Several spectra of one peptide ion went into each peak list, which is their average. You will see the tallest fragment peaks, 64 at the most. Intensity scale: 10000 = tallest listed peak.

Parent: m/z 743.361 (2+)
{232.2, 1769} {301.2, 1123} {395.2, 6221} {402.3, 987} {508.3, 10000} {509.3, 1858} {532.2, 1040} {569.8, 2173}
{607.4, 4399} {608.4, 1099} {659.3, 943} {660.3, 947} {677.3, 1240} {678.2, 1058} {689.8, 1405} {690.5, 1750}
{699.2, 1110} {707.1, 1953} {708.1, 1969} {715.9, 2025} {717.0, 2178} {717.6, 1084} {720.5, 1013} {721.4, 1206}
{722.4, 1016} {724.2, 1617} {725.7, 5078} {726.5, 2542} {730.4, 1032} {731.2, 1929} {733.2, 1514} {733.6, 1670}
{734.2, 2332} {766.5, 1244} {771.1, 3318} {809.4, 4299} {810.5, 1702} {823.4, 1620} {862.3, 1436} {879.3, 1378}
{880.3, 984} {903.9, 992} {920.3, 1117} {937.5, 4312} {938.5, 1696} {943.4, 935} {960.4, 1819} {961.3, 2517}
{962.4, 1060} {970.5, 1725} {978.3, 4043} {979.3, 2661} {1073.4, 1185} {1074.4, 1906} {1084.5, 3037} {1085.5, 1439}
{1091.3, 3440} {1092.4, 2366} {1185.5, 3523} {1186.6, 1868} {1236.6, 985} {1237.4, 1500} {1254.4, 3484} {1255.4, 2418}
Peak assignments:
- y2 +GR, 232.2
- y3 +Y, 395.2
- y4 +L, 508.3
- y5 +V, 607.4
- y7 +AM, 809.4
- y8 +Q, 937.5
- y9 +F, 1084.5
- y10 +T, 1185.5
- b3 +NGE, 301.2
- b4 +T, 402.3
- b6 +FQ, 677.3
- b8 +AM, 879.3
- b9 +V, 978.3
- b10 +L, 1091.3
- b11 +Y, 1254.4
- y6-NH3, 721.4
- b5-NH3, 532.2
- b6-H2O, 659.3
- b6-NH3, 660.3
- b7-H2O, 730.4
- b7-NH3, 731.2
- b8-NH3, 862.3
- b9-H2O, 960.4
- b9-NH3, 961.3
- b10-H2O, 1073.4
- b10-NH3, 1074.4
- b11-H2O, 1236.6
- p-H2O 2+, 734.2
- y4 M+1, 509.3
- y5 M+1, 608.4
- y7 M+1, 810.5
- b8 M+1, 880.3
- y8 M+1, 938.5
- b9-NH3 M+1, 962.4
- b9 M+1, 979.3
- y9 M+1, 1085.5
- b10 M+1, 1092.4
- y10 M+1, 1186.6
- b11 M+1, 1255.4
Ranked matches:
#1 NGETFQAMVLYGR: 0.99
Mods: none
Chemical formula: C65H100N18O20S
Theoretical neutral mass: 1484.7082 Da
Cleavages seen: 8 of 12
Residues the ladder does not order: N1-E3, A7-M8, G12-R13

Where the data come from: Sample species: Rattus norvegicus. Precursor fragmentation: CID. Fragments were measured at unit resolution, so match them within 0.5 m/z.